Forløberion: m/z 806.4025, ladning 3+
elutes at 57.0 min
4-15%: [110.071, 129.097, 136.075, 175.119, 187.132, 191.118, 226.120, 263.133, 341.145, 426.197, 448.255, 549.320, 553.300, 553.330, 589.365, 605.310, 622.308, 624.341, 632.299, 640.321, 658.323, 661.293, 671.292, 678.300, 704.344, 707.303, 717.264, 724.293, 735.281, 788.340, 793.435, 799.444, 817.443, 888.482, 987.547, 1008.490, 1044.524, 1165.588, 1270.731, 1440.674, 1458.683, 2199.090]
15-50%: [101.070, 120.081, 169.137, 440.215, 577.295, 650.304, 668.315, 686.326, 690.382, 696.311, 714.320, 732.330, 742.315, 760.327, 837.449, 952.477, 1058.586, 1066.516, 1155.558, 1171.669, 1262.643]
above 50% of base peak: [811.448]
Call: FAD[-18.0106]GFLIHSGQPVNDFIETATR
Chance of being right: 25%
Competing matches: FADGFLIHS[-18.0106]GQPVNDFIETATR (10%)
The fragments leave the site open.
Measured neutral mass: 2416.186 Da
Peak identities for the first candidate: 175.119 [y(1)], 448.255 [y(4)], 577.295 [y(5)], 690.382 [y(6)], 837.449 [y(7)], 952.477 [y(8)], 1066.516 [y(9)], 1165.588 [y(10)], 1262.643 [y(11)], 2199.090 [y(20)], 1155.558 [b(11)], 191.118 [a(2)], 426.197 [internal PVND], 101.070 [imm. Q], 110.071 [imm. H], 120.081 [imm. F]

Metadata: Digestion was done with trypsin.